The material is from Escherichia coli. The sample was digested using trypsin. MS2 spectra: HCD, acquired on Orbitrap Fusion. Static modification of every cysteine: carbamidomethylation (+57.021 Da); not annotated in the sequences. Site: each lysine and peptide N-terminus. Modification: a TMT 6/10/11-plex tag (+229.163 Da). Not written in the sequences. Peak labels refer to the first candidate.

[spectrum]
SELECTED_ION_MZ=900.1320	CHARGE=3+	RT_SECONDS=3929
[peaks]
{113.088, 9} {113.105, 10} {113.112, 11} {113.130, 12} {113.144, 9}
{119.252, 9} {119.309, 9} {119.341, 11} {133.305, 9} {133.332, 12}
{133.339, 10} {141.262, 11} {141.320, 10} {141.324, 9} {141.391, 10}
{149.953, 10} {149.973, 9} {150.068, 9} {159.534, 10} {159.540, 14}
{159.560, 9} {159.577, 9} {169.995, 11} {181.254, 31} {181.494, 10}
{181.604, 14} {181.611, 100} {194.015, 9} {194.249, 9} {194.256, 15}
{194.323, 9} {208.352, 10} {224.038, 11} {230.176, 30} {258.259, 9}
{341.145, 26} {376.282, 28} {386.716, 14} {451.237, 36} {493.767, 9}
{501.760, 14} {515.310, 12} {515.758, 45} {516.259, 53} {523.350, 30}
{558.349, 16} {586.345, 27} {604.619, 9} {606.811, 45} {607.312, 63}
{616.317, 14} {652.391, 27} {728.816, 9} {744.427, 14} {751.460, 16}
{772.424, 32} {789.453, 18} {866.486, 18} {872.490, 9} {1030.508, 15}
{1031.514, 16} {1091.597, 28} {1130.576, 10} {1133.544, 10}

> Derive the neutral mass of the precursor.
Take the m/z, subtract 1.00728, multiply what remains by 3, and you get 2697.374 Da.

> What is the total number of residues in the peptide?
A total of 18 residues.

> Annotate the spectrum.
341.145: internal-DPQ | 376.282: y1+ | 386.716: b4++ | 451.237: b5++ | 515.758: b6++ | 516.259: b6++ iso1 | 523.350: y2+ | 606.811: b8-H2O++ | 607.312: b8-H2O++ iso1 | 652.391: y3+ | 744.427: a4+ | 751.460: y4+ | 772.424: b4+ | 866.486: y5+ | 1030.508: b6+ | 1031.514: b6+ iso1 | 1091.597: y7+

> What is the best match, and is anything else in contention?
1) LYHEEEVTVYDPQDVEFK | 99%

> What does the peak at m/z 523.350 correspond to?
The m/z 523.350 peak is y2+, meaning the last 2 residues (FK), charge 1+.

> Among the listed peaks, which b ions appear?
b4, b5 and b6.